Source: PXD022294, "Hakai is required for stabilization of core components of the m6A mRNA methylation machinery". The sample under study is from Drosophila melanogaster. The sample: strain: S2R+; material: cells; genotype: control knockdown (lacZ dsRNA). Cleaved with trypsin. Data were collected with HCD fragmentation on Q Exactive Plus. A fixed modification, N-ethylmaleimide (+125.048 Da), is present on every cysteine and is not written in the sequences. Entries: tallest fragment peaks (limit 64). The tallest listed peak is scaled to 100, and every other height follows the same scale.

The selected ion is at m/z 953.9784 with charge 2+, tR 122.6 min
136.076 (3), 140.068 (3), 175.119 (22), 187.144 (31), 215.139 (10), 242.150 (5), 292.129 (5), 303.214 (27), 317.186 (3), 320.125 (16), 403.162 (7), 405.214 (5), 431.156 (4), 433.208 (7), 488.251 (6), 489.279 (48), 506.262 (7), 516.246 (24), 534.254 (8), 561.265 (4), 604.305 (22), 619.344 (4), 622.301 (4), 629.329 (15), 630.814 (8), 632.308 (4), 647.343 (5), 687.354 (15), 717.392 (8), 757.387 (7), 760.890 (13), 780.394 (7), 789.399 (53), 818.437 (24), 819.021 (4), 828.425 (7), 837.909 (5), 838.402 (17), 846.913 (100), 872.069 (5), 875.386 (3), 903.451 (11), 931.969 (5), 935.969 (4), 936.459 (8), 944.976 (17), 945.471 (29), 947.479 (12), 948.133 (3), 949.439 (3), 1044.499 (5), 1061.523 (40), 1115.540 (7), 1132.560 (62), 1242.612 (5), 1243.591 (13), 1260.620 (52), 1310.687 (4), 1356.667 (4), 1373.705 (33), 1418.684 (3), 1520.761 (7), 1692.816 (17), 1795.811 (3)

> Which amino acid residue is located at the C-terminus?
Arginine, i.e. R.

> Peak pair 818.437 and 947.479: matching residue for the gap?
The interval measures 129.042 and matches glutamate (E), residue mass 129.043.

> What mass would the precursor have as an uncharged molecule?
The expression (m/z − 1.00728) × 2 evaluates to 1905.942 Da.

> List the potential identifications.
TLN(deam)GFLQANETIDGEKR - 99%

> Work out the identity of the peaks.
ion	m/z
y15(2+)	846.913
y10	1132.560
y14(2+)	789.399
y11	1260.620
y4	489.279
y9	1061.523
y12	1373.705
a2	187.144
prec-17(2+)	945.471
y2	303.214
b5-18	516.246
y7	818.437
y5	604.305
y1	175.119
y15	1692.816
y15-17(2+)	838.402
prec-18(2+)	944.976
internal-N(deam)GF	320.125
b6-18	629.329
y12(2+)	687.354
y13(2+)	760.890
y11-17	1243.591
y8	947.479
y16(2+)	903.451
b2	215.139
y6	717.392
b5	534.254
y11(2+)	630.814
y13	1520.761
y10-17	1115.540
internal-LN(deam)GF	433.208
y14-18(2+)	780.394
a5	506.262
b7-18	757.387
b8-18	828.425
y9-17	1044.499
y15-18(2+)	837.909
internal-LQ	242.150
y11-18	1242.612
b6	647.343
y11-17(2+)	622.301
a6	619.344
y12-17	1356.667
b13	1418.684

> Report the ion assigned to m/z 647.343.
m/z 647.343 is due to b6, that is, the first 6 residues (TLNGFL), charge 1+.

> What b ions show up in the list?
b2, b5, b6 and b13.

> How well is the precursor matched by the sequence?
m/z (calc) = 953.9789; error = -0.5 ppm.